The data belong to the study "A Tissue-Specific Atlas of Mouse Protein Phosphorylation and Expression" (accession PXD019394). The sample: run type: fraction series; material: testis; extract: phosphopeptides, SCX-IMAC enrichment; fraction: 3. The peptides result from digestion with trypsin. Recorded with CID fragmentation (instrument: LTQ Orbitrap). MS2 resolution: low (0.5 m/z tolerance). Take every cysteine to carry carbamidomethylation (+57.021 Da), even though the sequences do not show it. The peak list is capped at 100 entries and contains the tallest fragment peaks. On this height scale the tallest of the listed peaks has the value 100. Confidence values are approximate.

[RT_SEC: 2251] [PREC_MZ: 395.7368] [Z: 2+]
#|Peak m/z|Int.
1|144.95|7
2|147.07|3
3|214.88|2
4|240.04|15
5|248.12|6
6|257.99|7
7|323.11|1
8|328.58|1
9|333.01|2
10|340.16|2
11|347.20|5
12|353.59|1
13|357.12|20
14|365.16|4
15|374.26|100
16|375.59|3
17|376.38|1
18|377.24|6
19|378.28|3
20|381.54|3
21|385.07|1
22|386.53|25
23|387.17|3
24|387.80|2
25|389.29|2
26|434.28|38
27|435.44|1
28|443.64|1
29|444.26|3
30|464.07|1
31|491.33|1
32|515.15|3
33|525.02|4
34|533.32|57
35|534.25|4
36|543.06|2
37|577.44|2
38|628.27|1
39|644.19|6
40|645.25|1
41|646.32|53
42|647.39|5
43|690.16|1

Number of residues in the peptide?
The peptide has 7 residues.

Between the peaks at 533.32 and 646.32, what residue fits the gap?
It works out to 113.00, which fits leucine or isoleucine (L/I) (residue mass 113.08).

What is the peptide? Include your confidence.
(+43.01)-TLVSVTK, probability 85%

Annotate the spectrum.
533.32 y5; 646.32 y6; 434.28 y4; 386.53 prec-H2O^2+; 357.12 b3; 240.04 b2-H2O; 144.95 b1; 257.99 b2; 644.19 b6; 248.12 y2; 647.39 y6 13C; 347.20 y3; 534.25 y5 13C; 444.26 b4; 147.07 y1; 645.25 b6 13C; 435.44 y4 13C

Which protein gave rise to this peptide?
Heat shock protein HSP 90-alpha (Hsp90aa1, P07901), residues 541 to 547.

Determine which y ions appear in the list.
y1, y2, y3, y4, y5 and y6.

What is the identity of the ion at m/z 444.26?
The peak at m/z 444.26 is b4: the first 4 residues (TLVS), charge 1+.